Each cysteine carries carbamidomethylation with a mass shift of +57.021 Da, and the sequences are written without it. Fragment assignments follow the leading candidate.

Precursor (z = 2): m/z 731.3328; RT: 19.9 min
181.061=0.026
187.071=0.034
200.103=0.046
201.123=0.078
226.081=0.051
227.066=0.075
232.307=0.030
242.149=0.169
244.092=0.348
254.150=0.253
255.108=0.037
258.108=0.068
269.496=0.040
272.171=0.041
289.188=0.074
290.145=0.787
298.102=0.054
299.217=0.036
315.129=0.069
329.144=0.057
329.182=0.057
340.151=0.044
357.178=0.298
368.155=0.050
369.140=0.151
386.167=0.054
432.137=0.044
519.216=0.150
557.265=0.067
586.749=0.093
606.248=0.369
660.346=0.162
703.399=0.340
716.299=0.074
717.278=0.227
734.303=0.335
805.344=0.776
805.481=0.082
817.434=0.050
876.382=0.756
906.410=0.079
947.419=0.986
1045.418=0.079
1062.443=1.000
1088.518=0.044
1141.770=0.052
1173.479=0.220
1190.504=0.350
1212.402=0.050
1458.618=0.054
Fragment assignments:
int. DA: 187.071
int. AQ: 200.103
int. SI: 201.123
int. IQ: 242.149
int. QD: 244.092
b3-H2O+: 254.150
int. DAA: 258.108
y2+: 290.145
int. QDA: 315.129
int. DAAA: 329.144
int. SIQ: 329.182
int. IQD: 357.178
int. QDAA: 386.167
int. SNDD: 432.137
y4+: 519.216
y11-H2O++: 586.749
y5+: 606.248
y6-H2O+: 716.299
y6-NH3+: 717.278
y6+: 734.303
y7+: 805.344
y8+: 876.382
y9+: 947.419
y10-NH3+: 1045.418
y10+: 1062.443
y11-NH3+: 1173.479
y11+: 1190.504
Putative peptide: ASIQDAAAQSNDDR - very strong
Modified residues: none | Elemental formula: C56H92N20O26 | Share of listed intensity explained: 82% | Protein match: Uncharacterized protein (LMXM_19_1160, E9AS67) | Observed mass: 1460.651 Da | Residues whose order the peaks leave open: A1-I3, N11-D12, D13-R14

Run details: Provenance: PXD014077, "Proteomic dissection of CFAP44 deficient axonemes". Sample species: Leishmania mexicana MHOM/GT/2001/U1103. Promastigotes extracted with 1% octylglucoside, then 1M NaCl; flagellar skeletons purified by sucrose gradient centrifugation; FASP tryptic digestion; LC-MS/MS on Q Exactive; label-free quantitation (SINQ). Conditions of this sample: strain: MHOM/GT/2001/U1103 Cas9 T7; material: flagellar skeletons (axonemes) of promastigotes; genotype: parental (Cas9 T7); extract: detergent- and salt-insoluble flagellar skeleton fraction. Proteins were cut into peptides with trypsin. Mass spectrometer: Q Exactive. Fragmentation method: HCD.